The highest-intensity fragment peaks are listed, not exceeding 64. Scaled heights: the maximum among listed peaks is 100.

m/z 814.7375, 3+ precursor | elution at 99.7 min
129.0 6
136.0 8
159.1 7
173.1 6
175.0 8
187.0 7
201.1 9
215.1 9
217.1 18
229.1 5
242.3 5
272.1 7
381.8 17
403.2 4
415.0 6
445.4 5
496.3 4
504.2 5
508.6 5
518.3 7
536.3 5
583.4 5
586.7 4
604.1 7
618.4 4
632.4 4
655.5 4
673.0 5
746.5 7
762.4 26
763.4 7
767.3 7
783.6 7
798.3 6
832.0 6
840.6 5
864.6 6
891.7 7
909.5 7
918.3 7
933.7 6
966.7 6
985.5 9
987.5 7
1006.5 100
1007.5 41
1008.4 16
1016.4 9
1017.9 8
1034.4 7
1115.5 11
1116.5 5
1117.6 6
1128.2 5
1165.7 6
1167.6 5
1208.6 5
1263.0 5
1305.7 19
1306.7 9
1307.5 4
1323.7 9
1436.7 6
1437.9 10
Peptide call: EYLERELTMASLPFPFDVER
Confidence in the match: 99%
Share of listed intensity explained: 49%
Bond coverage: 9 of 19
Protein: 5'-3' exoribonuclease 2 (Xrn2, Q9DBR1)
Location: 311-330
Organism: Mus musculus
Precursor neutral mass: 2441.191 Da
Assignments:
136.0 Imm-Y
175.0 y1
381.8 y6++
403.2 y3
518.3 y4
583.4 b9++
762.4 y6
763.4 y6 isotope
909.5 y7
1006.5 y8
1007.5 y8 isotope
1016.4 b8-H2O
1034.4 b8
1165.7 b9
1305.7 b11-H2O
1306.7 b11-H2O isotope
1323.7 b11
1436.7 b12

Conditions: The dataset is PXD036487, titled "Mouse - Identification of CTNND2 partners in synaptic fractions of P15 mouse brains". The sample under study is from Mus musculus. Recorded for this sample: strain: Swiss; material: brain synaptic membrane fraction; time: postnatal day 15. Protease used: trypsin. Acquisition details: instrument Orbitrap Fusion, fragmentation HCD. Low-resolution MS/MS; allow 0.5 m/z on fragment masses.